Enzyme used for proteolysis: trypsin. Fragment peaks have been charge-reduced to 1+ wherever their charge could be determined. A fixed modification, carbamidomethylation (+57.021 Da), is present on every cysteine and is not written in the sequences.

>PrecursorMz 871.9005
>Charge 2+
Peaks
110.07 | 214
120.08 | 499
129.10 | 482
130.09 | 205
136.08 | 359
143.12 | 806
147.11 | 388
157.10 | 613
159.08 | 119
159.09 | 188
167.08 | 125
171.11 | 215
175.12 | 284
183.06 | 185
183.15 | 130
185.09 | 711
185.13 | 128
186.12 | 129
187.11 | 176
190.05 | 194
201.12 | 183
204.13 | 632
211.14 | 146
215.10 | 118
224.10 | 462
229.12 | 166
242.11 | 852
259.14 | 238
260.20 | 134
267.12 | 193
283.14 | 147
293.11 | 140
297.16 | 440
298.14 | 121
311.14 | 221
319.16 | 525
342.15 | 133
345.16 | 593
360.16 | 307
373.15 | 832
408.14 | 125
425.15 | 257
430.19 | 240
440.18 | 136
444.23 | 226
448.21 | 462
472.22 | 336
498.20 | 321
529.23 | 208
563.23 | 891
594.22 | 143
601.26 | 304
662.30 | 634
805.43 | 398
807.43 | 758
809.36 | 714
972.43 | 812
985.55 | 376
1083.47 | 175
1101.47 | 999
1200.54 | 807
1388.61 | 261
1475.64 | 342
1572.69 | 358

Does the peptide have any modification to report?
No, none.

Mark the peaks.
147.11 y1; 204.13 y2; 319.16 y3; 448.21 y4; 563.23 y5; 662.30 y6; 809.36 y7; 972.43 y8; 1101.47 y9; 1200.54 y10; 1388.61 y12; 1475.64 y13; 1572.69 y14; 171.11 b2; 129.10 y1-H2O; 130.09 y1-NH3; 186.12 y2-H2O; 187.11 y2-NH3; 430.19 y4-H2O; 1083.47 y9-H2O; 143.12 a2; 157.10 int PS-CO; 167.08 int PS-H2O; 183.15 int LP-CO; 185.09 int PS; 201.12 int VE-CO; 211.14 int LP; 215.10 int VD; 224.10 int PSG-H2O; 229.12 int VE; 242.11 int PSG; 283.14 int YF-CO; 293.11 int EY; 311.14 int YF; 342.15 int MVE-H2O; 360.16 int MVE; 373.15 int PSGM; 440.18 int EYF; 472.22 int PSGMV; 601.26 int PSGMVE; 120.08 immonium F; 136.08 immonium Y

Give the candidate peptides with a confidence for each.
- GLPSGMVEYFVDEDGK, 99%

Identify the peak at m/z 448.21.
m/z 448.21 corresponds to y4, i.e. the last 4 residues (EDGK), charge 1+.

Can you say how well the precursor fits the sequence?
The deviation from the calculated m/z of 871.9007 is -0.3 ppm.